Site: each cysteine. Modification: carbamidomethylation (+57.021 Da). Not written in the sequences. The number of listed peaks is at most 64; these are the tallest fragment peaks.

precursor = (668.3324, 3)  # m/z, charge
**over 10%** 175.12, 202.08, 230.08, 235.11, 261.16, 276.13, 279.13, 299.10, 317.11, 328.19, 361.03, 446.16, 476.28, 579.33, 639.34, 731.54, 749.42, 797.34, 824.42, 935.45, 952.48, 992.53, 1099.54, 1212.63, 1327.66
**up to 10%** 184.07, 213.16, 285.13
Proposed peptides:
1. NDSFIVDLFQGQYK(gg)SK - 99%
PTMs: a diglycine remnant of ubiquitin on K14; Molecular formula: C90H135N23O29; Monoisotopic mass: 2001.9796 Da; Explained intensity: 69%; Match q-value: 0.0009; From protein: Ubiquitin carboxyl-terminal hydrolase 19 (Usp19, Q3UJD6); Residues: 680-695; Organism: Mus musculus; Neutral mass: 2001.975 Da; Residues the ladder does not order: N1-D2, F4-V6, G11-Q12, K14-K16
Marked peaks:
a2 202.08
int. IV 213.16
b2 230.08
int. SF 235.11
int. FI 261.16
int. FQ 276.13
b3-H2O 299.10
b3 317.11
int. IVD 328.19
b4-H2O 446.16
y3 476.28
y4 639.34
y6 824.42
y7-NH3 935.45
y7 952.48
y8 1099.54
y9 1212.63
y10 1327.66

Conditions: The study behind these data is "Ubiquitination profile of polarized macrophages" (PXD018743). Source species: Mus musculus. Urea lysis, DTT reduction, iodoacetamide alkylation, trypsin digestion, C18 desalting, K-ε-GG antibody enrichment (PTMScan); nanoLC on 30 cm C18 column, Q Exactive Plus data-dependent top 10, positive mode. Experimental condition: material: macrophages; treatment: vehicle (PBS); extract: K-ε-GG ubiquitin remnant peptide enrichment. The proteins were cleaved with trypsin. MS2 fragmentation method: HCD.